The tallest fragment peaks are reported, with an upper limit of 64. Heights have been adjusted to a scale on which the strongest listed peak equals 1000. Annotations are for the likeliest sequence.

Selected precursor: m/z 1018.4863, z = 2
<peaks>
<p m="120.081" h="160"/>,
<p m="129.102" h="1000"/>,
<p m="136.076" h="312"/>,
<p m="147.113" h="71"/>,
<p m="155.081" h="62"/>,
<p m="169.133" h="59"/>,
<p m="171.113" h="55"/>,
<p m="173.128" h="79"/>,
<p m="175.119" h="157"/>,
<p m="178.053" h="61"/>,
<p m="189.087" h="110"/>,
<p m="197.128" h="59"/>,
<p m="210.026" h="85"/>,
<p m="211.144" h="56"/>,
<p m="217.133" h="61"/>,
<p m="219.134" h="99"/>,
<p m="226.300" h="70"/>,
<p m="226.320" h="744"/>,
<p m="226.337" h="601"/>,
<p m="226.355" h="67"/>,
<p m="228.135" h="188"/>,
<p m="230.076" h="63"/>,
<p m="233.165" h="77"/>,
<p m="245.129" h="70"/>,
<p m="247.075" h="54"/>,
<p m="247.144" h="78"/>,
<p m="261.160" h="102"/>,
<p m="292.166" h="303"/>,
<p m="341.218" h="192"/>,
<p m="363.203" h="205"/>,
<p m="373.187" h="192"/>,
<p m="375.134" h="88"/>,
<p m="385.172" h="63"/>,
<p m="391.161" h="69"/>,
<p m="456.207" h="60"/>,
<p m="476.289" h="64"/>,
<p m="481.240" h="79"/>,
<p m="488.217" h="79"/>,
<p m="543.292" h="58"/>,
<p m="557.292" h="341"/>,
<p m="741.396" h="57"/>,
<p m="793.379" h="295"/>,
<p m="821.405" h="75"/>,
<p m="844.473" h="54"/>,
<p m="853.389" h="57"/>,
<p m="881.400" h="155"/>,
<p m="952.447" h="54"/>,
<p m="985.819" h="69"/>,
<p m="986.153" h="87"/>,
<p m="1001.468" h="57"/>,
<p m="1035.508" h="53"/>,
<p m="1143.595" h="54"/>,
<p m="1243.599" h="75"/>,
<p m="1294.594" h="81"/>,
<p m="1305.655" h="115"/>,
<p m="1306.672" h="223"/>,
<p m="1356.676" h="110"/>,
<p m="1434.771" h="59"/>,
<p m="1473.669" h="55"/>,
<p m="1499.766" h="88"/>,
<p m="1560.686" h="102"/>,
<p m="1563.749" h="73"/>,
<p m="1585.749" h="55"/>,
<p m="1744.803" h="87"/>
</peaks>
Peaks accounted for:
mz,ion
219.134,y2 +SI
793.379,y7
1001.468,y9 +HA
1473.669,y13
1560.686,y14 +S
1744.803,y16 +AI
292.166,b2 +YK
363.203,b3 +A
476.289,b4 +I
1035.508,b9
1243.599,b11 +HA
1356.676,b12 +L
1585.749,b14 +ND
136.076,imm(Y)
Matches:
1. YKAISDELDHALNDMTSI (confident)
Modifications: none; Theoretical neutral mass: 2034.9568 Da; Explained intensity: 22%; Bond coverage: 9 of 17; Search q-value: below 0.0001

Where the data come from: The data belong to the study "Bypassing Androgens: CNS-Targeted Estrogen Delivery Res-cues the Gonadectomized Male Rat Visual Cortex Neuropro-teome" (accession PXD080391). Sample from Rattus norvegicus. Conditions of this sample: strain: Brown Norway; material: visual cortex. The digesting enzyme was trypsin. Acquired on Orbitrap Exploris 480.